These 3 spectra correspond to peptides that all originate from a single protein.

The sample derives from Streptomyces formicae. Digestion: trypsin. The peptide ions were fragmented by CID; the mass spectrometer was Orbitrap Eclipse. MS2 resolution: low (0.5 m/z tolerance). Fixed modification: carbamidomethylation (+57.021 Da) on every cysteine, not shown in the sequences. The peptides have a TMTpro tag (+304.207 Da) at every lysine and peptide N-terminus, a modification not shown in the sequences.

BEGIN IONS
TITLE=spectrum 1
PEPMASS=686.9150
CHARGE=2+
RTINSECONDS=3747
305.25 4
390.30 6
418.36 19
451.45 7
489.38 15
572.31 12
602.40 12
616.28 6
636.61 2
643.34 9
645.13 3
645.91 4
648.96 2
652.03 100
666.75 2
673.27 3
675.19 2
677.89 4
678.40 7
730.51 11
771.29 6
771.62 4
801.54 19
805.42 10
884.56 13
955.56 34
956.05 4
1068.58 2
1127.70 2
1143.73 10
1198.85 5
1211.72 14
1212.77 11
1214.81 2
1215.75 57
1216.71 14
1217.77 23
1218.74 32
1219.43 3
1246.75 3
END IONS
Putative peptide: LALQAPTGAAR
Estimated confidence: 0.99
Ions assigned: 572.31 y6 | 643.34 y7 | 771.29 y8 | 884.56 y9 | 955.56 y10 | 418.36 b1 | 489.38 b2 | 602.40 b3 | 730.51 b4 | 801.54 b5 | 1127.70 b9 | 1198.85 b10 | 390.30 a1 | 677.89 parent-H2O++

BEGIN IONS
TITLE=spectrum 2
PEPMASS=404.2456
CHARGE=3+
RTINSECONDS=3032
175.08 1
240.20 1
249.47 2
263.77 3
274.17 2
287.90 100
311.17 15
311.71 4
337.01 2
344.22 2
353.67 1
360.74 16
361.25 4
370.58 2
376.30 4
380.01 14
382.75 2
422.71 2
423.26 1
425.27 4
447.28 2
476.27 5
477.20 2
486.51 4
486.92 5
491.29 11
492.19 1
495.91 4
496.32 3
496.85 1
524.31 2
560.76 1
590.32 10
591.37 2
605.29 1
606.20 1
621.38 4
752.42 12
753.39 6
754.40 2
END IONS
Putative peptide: ADVPVIHR
Estimated confidence: 0.99
Ions assigned: 425.27 y3 | 524.31 y4 | 621.38 y5 | 311.17 y5++ | 360.74 y6++ | 376.30 b1 | 491.29 b2 | 590.32 b3 | 344.22 b4++ | 492.19 b2 13C | 591.37 b3 13C

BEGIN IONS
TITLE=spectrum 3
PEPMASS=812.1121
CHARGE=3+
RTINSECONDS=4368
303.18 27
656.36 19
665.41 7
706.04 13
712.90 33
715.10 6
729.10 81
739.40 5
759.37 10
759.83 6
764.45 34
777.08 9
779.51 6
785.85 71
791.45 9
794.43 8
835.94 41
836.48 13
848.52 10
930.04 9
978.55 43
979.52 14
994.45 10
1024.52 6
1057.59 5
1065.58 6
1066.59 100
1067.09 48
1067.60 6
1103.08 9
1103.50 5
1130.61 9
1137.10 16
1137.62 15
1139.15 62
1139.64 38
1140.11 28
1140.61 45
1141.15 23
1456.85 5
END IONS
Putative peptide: SGTVDLFKPAAYGTDQR
Estimated confidence: 0.99
Ions assigned: 303.18 y2 | 739.40 y6 | 978.55 y9 | 706.04 y10++ | 779.51 y11++ | 835.94 y12++ | 764.45 b5 | 1024.52 b7 | 1456.85 b8 | 729.10 b8++ | 848.52 b11++ | 930.04 b12++ | 1066.59 b15++ | 1130.61 b16++ | 1057.59 b15-H2O++ | 979.52 y9 13C

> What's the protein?
TraB protein (KY5_2571, A0A291Q7A6).

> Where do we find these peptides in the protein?
LALQAPTGAAR (146-156), ADVPVIHR (245-252), SGTVDLFKPAAYGTDQR (371-387).

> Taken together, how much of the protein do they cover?
36 of 752 residues (5%).